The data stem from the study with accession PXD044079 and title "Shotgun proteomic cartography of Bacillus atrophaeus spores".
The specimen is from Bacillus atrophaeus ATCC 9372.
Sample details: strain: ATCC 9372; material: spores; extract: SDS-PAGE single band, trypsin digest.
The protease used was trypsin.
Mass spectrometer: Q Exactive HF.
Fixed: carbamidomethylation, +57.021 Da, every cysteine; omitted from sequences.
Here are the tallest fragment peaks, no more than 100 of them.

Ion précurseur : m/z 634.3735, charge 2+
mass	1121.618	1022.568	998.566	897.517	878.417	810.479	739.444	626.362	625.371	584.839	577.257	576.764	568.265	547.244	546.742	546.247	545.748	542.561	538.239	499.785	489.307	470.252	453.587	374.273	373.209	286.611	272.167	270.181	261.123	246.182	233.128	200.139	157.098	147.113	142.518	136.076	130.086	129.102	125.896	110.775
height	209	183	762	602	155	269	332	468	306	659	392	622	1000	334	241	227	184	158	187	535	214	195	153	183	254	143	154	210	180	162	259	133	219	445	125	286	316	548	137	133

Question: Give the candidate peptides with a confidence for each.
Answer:
1. VGLTSAIHDKVK, probability 99%

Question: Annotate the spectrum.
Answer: 147.113 -> y1, 246.182 -> y2, 374.273 -> y3, 489.307 -> y4, 626.362 -> y5, 739.444 -> y6, 810.479 -> y7, 897.517 -> y8, 998.566 -> y9, 499.785 -> y9 2+, 584.839 -> y11 2+, 157.098 -> b2, 270.181 -> b3, 1022.568 -> b10, 1121.618 -> b11, 130.086 -> y1-NH3, 129.102 -> a2, 625.371 -> precursor-H2O 2+, 373.209 -> internal LTSA

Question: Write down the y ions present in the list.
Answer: y1, y2, y3, y4, y5, y6, y7, y8, y9 and y11.

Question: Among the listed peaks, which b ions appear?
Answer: b2, b3, b10 and b11.